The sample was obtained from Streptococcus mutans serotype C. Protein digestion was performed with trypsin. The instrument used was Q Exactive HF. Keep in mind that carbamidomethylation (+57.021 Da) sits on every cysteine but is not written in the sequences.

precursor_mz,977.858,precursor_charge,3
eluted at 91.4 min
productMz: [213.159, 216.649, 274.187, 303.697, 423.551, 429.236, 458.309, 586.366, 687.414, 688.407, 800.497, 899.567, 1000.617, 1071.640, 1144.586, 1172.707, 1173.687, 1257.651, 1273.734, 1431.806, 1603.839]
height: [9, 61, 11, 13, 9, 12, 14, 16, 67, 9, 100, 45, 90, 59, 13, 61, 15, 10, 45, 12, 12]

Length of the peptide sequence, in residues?
It has 29 residues.

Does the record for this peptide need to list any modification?
Nope.

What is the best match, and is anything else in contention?
LVSEVASKTNDIAGDGTTTATVLTQAIVR (secure, 99%)

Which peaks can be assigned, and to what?
y7 800.497; y9 1000.617; y6 687.414; y11 1172.707; y10 1071.640; y12 1273.734; y8 899.567; y5 586.366; y4 458.309; b11 1144.586; y16 1603.839; b4 429.236; y14 1431.806; y2 274.187; b12 1257.651; b2 213.159

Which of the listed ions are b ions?
b2, b4, b11 and b12.

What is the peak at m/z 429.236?
m/z 429.236: b4, the first 4 residues (LVSE), charge 1+.